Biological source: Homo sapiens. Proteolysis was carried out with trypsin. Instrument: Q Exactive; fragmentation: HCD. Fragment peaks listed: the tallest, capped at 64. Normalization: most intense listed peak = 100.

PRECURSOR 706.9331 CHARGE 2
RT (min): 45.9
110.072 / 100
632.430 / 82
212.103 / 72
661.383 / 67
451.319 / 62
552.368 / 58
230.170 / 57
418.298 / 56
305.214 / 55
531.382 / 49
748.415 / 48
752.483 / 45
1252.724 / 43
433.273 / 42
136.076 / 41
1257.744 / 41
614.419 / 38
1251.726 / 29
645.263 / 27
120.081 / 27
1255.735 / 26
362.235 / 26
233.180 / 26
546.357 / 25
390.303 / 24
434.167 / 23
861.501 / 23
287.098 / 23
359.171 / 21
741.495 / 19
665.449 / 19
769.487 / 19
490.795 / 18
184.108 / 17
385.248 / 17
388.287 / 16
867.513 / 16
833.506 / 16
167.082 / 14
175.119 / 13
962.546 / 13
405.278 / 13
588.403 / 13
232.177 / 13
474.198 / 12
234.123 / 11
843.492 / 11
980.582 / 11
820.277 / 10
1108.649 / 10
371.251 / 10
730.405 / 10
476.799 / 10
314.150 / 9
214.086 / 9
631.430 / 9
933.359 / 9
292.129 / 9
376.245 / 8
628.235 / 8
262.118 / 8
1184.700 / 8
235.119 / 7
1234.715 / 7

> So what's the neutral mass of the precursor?
Computed: 1411.852 Da. Method: (m/z − 1.00728) × 2.

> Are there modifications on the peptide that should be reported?
Yes, the peptide carries a TMTpro tag on the N-terminus and a TMTpro tag on K8.

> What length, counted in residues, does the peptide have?
Its length is 8 residues.

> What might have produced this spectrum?
1. (tmtpro)-GALDSITK(tmtpro) (prob. 0.99)

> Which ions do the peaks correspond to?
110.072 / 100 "?"
632.430 / 82 "?"
212.103 / 72 "?"
661.383 / 67 "b4"
451.319 / 62 "y1"
552.368 / 58 "y2"
230.170 / 57 "?"
418.298 / 56 "?"
305.214 / 55 "cleaved tag"
531.382 / 49 "?"
748.415 / 48 "b5"
752.483 / 45 "y4"
1252.724 / 43 "?"
433.273 / 42 "b2"
136.076 / 41 "?"
1257.744 / 41 "?"
614.419 / 38 "?"
1251.726 / 29 "?"
645.263 / 27 "?"
120.081 / 27 "?"
1255.735 / 26 "?"
362.235 / 26 "b1"
233.180 / 26 "?"
546.357 / 25 "b3"
390.303 / 24 "?"
434.167 / 23 "?"
861.501 / 23 "b6"
287.098 / 23 "?"
359.171 / 21 "?"
741.495 / 19 "?"
665.449 / 19 "y3"
769.487 / 19 "?"
490.795 / 18 "y6++"
184.108 / 17 "?"
385.248 / 17 "?"
388.287 / 16 "?"
867.513 / 16 "y5"
833.506 / 16 "a6"
167.082 / 14 "?"
175.119 / 13 "?"
962.546 / 13 "b7"
405.278 / 13 "a2"
588.403 / 13 "?"
232.177 / 13 "?"
474.198 / 12 "?"
234.123 / 11 "?"
843.492 / 11 "b6-H2O"
980.582 / 11 "?"
820.277 / 10 "?"
1108.649 / 10 "?"
371.251 / 10 "?"
730.405 / 10 "b5-H2O"
476.799 / 10 "?"
314.150 / 9 "?"
214.086 / 9 "?"
631.430 / 9 "?"
933.359 / 9 "?"
292.129 / 9 "?"
376.245 / 8 "?"
628.235 / 8 "?"
262.118 / 8 "?"
1184.700 / 8 "?"
235.119 / 7 "?"
1234.715 / 7 "?"

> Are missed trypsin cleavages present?
The peptide contains none.

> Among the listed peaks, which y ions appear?
y1, y2, y3, y4, y5 and y6.